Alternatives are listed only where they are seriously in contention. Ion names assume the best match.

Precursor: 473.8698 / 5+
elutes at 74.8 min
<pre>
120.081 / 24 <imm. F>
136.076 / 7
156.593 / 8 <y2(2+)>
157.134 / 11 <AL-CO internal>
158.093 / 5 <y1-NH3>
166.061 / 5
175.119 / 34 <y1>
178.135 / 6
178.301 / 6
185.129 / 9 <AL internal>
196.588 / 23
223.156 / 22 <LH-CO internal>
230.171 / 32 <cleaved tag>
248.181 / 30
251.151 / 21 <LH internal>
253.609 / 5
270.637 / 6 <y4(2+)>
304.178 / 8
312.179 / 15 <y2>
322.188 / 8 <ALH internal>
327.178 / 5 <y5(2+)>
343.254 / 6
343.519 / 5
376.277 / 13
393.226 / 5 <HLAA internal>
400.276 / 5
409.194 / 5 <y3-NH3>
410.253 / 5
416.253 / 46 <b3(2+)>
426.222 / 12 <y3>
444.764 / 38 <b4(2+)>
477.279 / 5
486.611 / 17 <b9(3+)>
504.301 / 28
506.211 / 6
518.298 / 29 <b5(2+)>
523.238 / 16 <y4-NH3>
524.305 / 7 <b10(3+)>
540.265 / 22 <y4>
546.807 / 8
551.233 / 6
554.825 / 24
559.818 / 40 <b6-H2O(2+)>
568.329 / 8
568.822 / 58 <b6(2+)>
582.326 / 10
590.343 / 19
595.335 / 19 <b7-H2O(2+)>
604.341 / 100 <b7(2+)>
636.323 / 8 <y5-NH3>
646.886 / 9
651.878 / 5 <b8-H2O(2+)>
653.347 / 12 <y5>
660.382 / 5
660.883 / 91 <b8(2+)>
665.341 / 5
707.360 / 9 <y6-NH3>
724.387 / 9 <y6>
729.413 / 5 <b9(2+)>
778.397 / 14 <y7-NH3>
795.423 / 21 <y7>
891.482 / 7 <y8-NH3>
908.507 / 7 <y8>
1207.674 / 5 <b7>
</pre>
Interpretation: (tmt)-K(tmt)EDGFTALHLAALNNHR
How sure: high
Close rivals: n/a
Molecular formula: C99[13C]8H171N29[15N]2O29
Mass error: +2.5 ppm
Share of listed intensity explained: 76%
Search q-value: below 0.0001
Organism: Mus musculus
Neutral mass: 2364.313 Da
Stretches of unproven order: K1-D3

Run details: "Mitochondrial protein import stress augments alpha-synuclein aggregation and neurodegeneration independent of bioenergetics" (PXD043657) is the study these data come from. Sample from Mus musculus. The sample: material: spinal cord, Triton X-100 insoluble fraction; extract: 0.5% Triton X-100 insoluble fraction. The digest was prepared with trypsin. The data come from Orbitrap Fusion Lumos.